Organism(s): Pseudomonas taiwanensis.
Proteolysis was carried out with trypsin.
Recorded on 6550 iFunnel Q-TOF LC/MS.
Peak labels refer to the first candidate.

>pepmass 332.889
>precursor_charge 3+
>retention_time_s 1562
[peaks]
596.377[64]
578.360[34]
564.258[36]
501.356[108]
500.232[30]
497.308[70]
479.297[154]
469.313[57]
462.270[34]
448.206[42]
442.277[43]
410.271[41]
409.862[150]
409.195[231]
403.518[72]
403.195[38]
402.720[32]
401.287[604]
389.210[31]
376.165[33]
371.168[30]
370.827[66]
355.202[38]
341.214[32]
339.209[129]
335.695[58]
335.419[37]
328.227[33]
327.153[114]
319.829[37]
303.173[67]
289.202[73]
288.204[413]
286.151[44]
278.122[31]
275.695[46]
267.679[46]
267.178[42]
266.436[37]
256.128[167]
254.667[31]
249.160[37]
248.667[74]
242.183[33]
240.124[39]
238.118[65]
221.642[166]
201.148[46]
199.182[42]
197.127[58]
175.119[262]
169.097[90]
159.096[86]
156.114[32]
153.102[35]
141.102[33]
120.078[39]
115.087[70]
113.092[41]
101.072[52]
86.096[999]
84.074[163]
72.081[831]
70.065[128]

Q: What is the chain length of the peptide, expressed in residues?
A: 9 amino acid residues.

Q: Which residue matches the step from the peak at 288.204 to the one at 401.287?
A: Measured gap 113.083 versus residue mass 113.084: a match to leucine or isoleucine (L/I).

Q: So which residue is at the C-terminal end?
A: Residue: arginine (R).

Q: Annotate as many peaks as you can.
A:
| m/z | ion |
|---|---|
| 175.119 | y1 +R |
| 288.204 | y2 +L |
| 401.287 | y3 +L |
| 201.148 | y3^2 |
| 242.183 | b2 +KL |
| 410.271 | b4 +PA |
| 497.308 | b5 +S |
| 249.160 | b5^2 |
| 596.377 | b6 +V |
| 197.127 | b4-NH3^2 |
| 479.297 | b5-H2O |
| 578.360 | b6-H2O |
| 469.313 | a5 |
| 141.102 | internal-PA-CO |
| 169.097 | internal-PA |
| 238.118 | internal-PAS-H2O |
| 256.128 | internal-PAS |
| 70.065 | immonium P |
| 72.081 | immonium V |
| 86.096 | immonium L/I |

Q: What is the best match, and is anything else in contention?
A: KLPASVLLR (prob. 99%)

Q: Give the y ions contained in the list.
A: y1, y2 and y3.

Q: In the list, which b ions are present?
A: b2, b4, b5 and b6.

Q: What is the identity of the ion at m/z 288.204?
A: m/z 288.204 is labelled y2, which refers to the last 2 residues (LR), charge 1+.

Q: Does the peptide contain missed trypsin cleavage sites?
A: Missed cleavage count: 1; located after K1.